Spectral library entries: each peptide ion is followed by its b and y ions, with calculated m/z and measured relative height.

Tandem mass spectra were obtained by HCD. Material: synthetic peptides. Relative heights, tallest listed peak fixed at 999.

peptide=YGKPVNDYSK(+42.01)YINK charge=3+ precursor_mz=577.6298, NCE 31
147.113 100 y1
221.092 60 b2
261.156 400 y2
269.155 10 y4(2+)
330.179 30 b6(2+)
349.187 90 b3
354.208 50 y5(2+)
374.240 220 y3
387.693 240 b7(2+)
397.724 70 y6(2+)
469.224 20 b8(2+)
479.256 50 y7(2+)
537.303 420 y4
545.308 100 b5
597.793 20 b10(2+)
659.351 70 b6
691.851 140 y11(2+)
707.409 370 y5
755.899 50 y12(2+)
774.378 539 b7
784.409 150 y13(2+)
794.441 999 y6
937.441 70 b8
957.504 180 y7
1024.473 60 b9
1072.531 90 y8
1186.574 60 y9
1194.579 50 b10
1357.642 30 b11
1382.695 30 y11

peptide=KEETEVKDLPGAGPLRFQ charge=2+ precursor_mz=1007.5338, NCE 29
147.076 50 y1
258.145 40 b2
387.187 80 b3
450.246 40 y3
488.235 50 b4
617.278 190 b5
660.383 30 y5
716.346 290 b6
717.404 150 y6
788.441 50 y7
814.444 60 y15(2+)
844.441 170 b7
845.463 120 y8
860.965 70 b16(2+)
878.965 120 y16(2+)
934.499 130 b17(2+)
942.516 999 y9
959.468 260 b8
1055.600 529 y10
1072.552 320 b9
1170.627 350 y11
1297.663 20 b12
1298.722 270 y12
1397.790 90 y13
1526.833 30 y14

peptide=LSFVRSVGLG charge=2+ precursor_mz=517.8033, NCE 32
189.123 110 y2
201.123 260 b2
246.145 40 y3
348.192 20 b3
417.745 20 y8(2+)
423.745 30 b8(2+)
588.346 230 y6
603.361 50 b5
687.415 340 y7
690.393 70 b6
789.462 160 b7
834.483 999 y8
846.483 929 b8
921.515 929 y9
959.567 40 b9